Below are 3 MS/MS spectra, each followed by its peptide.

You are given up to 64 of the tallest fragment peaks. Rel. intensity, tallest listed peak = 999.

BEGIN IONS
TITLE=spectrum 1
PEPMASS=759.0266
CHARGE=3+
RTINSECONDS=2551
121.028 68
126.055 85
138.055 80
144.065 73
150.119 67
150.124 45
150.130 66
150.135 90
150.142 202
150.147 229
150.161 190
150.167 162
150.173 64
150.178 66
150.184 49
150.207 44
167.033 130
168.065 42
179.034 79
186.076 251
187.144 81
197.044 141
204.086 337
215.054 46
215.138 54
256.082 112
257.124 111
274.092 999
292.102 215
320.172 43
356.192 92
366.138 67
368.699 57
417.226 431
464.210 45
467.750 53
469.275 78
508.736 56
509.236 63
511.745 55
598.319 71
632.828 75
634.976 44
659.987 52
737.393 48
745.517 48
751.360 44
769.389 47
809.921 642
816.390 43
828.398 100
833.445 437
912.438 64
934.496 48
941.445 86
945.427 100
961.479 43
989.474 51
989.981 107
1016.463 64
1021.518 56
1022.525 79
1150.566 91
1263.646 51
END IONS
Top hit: GAQVLESTPPPHVMR + O-linked sugar of composition HexNAc1Hex1NeuAc1 (+656.228 Da) (site open)
ID confidence: 90%
Fragment matches: 138.055: HexNAc fragment, 144.065: HexNAc fragment, 168.065: HexNAc-2H2O, 186.076: HexNAc-H2O, 204.086: HexNAc, 257.124: b3+, 274.092: NeuAc-H2O, 292.102: NeuAc, 320.172: y5++, 356.192: b4+, 366.138: HexHexNAc, 368.699: y6++, 417.226: y7++, 467.750: y8++, 469.275: b5+, 598.319: b6+, 809.921: Y0++, 833.445: y7+, 934.496: y8+, 1021.518: y9+, 1150.566: y10+, 1263.646: y11+

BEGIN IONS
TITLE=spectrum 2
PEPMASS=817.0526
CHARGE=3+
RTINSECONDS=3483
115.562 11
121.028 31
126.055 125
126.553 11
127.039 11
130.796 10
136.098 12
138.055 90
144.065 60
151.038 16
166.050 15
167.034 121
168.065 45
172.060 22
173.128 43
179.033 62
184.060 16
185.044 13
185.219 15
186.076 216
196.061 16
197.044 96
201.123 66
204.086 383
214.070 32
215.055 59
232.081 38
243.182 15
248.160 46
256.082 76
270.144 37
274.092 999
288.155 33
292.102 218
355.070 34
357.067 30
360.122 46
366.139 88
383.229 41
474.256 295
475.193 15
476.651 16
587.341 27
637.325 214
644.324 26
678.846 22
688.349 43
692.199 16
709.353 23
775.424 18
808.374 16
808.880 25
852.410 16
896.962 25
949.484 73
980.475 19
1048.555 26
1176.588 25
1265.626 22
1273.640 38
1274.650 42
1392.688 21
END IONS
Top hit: TVSIQDTVSSSTLPETK with O-linked sugar of composition HexNAc1Hex1NeuAc1 (+656.228 Da); the site is not settled
ID confidence: 90%
Fragment matches: 138.055: HexNAc fragment, 144.065: HexNAc fragment, 168.065: HexNAc-2H2O, 173.128: a2+, 186.076: HexNAc-H2O, 201.123: b2+, 204.086: HexNAc, 248.160: y2+, 270.144: b3-H2O+, 274.092: NeuAc-H2O, 288.155: b3+, 292.102: NeuAc, 366.139: HexHexNAc, 383.229: b4-H2O+, 474.256: y4+, 587.341: y5+, 644.324: b6+, 775.424: y7+, 896.962: Y0++, 949.484: y9+, 1048.555: y10+, 1392.688: y13+

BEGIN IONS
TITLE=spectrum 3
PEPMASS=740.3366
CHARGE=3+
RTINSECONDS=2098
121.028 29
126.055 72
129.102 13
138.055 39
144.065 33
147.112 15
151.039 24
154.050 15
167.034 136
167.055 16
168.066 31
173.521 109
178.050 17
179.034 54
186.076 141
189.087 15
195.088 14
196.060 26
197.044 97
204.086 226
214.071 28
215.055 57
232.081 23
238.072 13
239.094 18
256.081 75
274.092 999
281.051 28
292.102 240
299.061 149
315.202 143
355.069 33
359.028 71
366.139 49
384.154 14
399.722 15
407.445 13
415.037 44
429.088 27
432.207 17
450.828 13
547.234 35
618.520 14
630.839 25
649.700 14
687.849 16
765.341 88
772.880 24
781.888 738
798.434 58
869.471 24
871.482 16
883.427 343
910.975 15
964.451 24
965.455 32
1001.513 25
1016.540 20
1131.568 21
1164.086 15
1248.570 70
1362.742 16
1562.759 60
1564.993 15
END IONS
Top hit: TSDKDFAPASEVPAK plus O-linked sugar of composition HexNAc1Hex1NeuAc1 (+656.228 Da), site not determined
ID confidence: 90%
Fragment matches: 129.102: y1-H2O+, 138.055: HexNAc fragment, 144.065: HexNAc fragment, 147.112: y1+, 168.066: HexNAc-2H2O, 186.076: HexNAc-H2O, 189.087: b2+, 204.086: HexNAc, 274.092: NeuAc-H2O, 292.102: NeuAc, 315.202: y3+, 366.139: HexHexNAc, 399.722: y8++, 432.207: b4+, 547.234: b5+, 687.849: y13++, 765.341: b7+, 781.888: Y0++, 798.434: y8+, 869.471: y9+, 883.427: Y1++, 1016.540: y10+, 1131.568: y11+, 1248.570: b12+, 1562.759: Y0+

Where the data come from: Taxon: Equus caballus. The study compares the protein composition and the site-specific N-glycosylation of four commercial pregnant mare serum gonadotropin (equine chorionic gonadotropin) products by proteomics. Each product is one run, analysed for protein identification and glycopeptides. Recorded for this sample: material: pregnant mare serum gonadotropin product; product: company C. The enzyme used for digestion was trypsin. Instrument | Q Exactive.